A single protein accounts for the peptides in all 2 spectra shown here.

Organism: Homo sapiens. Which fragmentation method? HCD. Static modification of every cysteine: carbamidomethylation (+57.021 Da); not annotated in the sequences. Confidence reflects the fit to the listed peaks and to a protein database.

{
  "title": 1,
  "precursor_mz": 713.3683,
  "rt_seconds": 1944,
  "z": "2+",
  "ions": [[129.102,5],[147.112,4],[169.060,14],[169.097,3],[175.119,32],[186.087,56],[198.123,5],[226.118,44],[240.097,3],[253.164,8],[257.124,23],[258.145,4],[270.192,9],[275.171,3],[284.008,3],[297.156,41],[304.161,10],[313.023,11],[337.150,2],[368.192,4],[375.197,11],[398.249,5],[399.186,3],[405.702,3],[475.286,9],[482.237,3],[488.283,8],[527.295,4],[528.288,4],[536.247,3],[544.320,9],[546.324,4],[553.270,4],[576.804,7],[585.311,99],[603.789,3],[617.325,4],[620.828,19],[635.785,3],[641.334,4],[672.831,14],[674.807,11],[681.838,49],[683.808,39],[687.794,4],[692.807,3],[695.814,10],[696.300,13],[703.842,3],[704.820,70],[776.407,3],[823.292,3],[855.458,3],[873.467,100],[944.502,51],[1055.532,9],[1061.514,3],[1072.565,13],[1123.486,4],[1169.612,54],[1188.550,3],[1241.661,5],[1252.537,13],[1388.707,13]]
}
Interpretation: GQAPQAPTEASLQK
P(correct): 0.99
Annotation:
m/z 129.10: y1-H2O
m/z 147.11: y1
m/z 169.06: b2-NH3
m/z 169.10: AP internal
m/z 186.09: b2
m/z 198.12: PQ-CO internal
m/z 226.12: PQ internal
m/z 240.10: b3-NH3
m/z 257.12: b3
m/z 258.15: y2-NH3
m/z 275.17: y2
m/z 297.16: QAP internal
m/z 337.15: b4-NH3
m/z 368.19: APQA internal
m/z 399.19: APTE internal
m/z 475.29: y4
m/z 482.24: b5
m/z 536.25: b6-NH3
m/z 546.32: y5
m/z 553.27: b6
m/z 585.31: y11^2
m/z 620.83: y12^2
m/z 776.41: y7
m/z 855.46: y8-H2O
m/z 873.47: y8
m/z 944.50: y9
m/z 1055.53: y10-NH3
m/z 1072.57: y10
m/z 1169.61: y11

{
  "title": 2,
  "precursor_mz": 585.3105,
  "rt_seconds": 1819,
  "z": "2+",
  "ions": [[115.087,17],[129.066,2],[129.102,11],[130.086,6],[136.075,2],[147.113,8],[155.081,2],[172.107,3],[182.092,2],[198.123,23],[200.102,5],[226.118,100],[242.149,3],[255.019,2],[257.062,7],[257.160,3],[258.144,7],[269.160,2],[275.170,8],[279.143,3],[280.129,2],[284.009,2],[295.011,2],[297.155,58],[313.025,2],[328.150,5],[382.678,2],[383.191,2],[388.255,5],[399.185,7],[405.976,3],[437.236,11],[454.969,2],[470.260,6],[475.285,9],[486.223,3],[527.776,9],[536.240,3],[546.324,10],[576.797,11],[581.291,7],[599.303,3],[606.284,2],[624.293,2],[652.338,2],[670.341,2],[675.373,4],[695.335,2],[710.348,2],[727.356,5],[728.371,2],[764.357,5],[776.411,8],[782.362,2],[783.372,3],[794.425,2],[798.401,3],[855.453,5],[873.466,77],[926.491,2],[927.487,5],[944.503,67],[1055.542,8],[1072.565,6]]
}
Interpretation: PQAPTEASLQK
P(correct): 0.99
Annotation:
m/z 129.10: y1-H2O
m/z 130.09: y1-NH3
m/z 147.11: y1
m/z 172.11: QA-CO internal
m/z 198.12: a2
m/z 200.10: QA internal
m/z 226.12: b2
m/z 242.15: LQ internal
m/z 257.16: y2-H2O
m/z 258.14: y2-NH3
m/z 269.16: a3
m/z 275.17: y2
m/z 279.14: b3-H2O
m/z 280.13: b3-NH3
m/z 297.16: b3
m/z 328.15: PTE internal
m/z 388.26: y3
m/z 399.19: APTE internal
m/z 437.24: y8^2
m/z 475.29: y4
m/z 527.78: y10-H2O^2
m/z 546.32: y5
m/z 576.80: precursor-NH3^2
m/z 599.30: PTEASL internal
m/z 606.28: b6-H2O
m/z 624.29: b6
m/z 695.34: b7
m/z 764.36: b8-H2O
m/z 776.41: y7
m/z 782.36: b8
m/z 855.45: y8-H2O
m/z 873.47: y8
m/z 926.49: y9-H2O
m/z 944.50: y9
m/z 1055.54: y10-NH3
m/z 1072.57: y10

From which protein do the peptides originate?
Beta-taxilin (TXLNB, Q8N3L3).

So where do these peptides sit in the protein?
GQAPQAPTEASLQK (612-625), PQAPTEASLQK (615-625).

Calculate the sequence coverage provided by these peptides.
The peptides include 14 of the 684 residues of the protein (2%).